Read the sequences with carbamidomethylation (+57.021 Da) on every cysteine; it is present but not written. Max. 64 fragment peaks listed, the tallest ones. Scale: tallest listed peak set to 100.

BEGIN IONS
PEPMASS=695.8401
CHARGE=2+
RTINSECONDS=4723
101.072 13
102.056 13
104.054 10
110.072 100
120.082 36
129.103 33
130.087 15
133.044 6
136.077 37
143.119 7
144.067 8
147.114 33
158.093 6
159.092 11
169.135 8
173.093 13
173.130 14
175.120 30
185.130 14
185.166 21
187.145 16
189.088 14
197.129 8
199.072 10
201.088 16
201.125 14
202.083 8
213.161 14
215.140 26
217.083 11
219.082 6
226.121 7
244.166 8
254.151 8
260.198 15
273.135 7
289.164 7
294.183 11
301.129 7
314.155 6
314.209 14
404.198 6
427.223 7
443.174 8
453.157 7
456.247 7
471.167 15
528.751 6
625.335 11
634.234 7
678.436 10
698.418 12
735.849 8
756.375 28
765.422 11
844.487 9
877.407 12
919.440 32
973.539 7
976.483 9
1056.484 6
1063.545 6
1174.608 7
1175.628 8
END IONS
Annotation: 102.06 [E immonium]; 129.10 [y1-18]; 130.09 [y1-17]; 147.11 [y1]; 189.09 [a2]; 199.07 [b2-18]; 217.08 [b2]; 260.20 [y2]; 844.49 [y8]; 973.54 [y9]; 1174.61 [y11]
Top hit: DTNSEDAALDVIK (very likely, 90%)
Molecular formula: C57H95N15O25 | Error: +2.4 ppm | Explained intensity: 19% | Cleavages seen: 5 of 12 | Protein: Lon protease homolog, mitochondrial (PIM1, Q5A6N1) | Observed mass: 1389.666 Da

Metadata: Sample from Candida albicans. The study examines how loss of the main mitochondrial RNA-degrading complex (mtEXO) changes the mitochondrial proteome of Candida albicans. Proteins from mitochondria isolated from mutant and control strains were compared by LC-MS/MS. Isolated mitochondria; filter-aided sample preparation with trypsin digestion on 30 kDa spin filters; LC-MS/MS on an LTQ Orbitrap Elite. The sample: material: isolated mitochondria; extract: FASP trypsin digest. The proteins were cleaved with trypsin. Instrument: LTQ Orbitrap Elite, HCD.